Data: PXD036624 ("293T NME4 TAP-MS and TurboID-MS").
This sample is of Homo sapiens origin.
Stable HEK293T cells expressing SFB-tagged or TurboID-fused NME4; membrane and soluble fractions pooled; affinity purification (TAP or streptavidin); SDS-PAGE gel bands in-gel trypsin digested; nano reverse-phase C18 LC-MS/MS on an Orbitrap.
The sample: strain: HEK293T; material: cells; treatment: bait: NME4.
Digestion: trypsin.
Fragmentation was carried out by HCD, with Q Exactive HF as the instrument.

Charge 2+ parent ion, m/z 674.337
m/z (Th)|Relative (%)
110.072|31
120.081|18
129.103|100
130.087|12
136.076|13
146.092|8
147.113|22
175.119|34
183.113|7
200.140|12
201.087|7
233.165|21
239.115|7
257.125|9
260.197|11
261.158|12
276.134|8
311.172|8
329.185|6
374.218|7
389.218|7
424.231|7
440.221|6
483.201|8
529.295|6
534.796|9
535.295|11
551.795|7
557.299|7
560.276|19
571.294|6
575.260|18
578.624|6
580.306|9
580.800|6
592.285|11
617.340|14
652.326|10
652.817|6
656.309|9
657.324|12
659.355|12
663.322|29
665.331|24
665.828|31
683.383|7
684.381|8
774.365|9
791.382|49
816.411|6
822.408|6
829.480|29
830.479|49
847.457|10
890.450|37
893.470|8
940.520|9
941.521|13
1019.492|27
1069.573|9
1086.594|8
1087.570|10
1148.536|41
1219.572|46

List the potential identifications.
1) KAEEVQAW(+31.99)AQR - probable

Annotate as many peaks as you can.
{"y1": 175.119, "b2-NH3": 183.113, "b2": 200.140, "b3-H2O": 311.172, "b3": 329.185, "y3": 374.218, "a5": 529.295, "b5": 557.299, "y4-NH3": 575.260, "y4": 592.285, "y5": 663.322, "precursor-H2O^2": 665.331, "precursor-NH3^2": 665.828, "y6": 791.382, "y7": 890.450, "y8": 1019.492, "y9": 1148.536, "y10": 1219.572}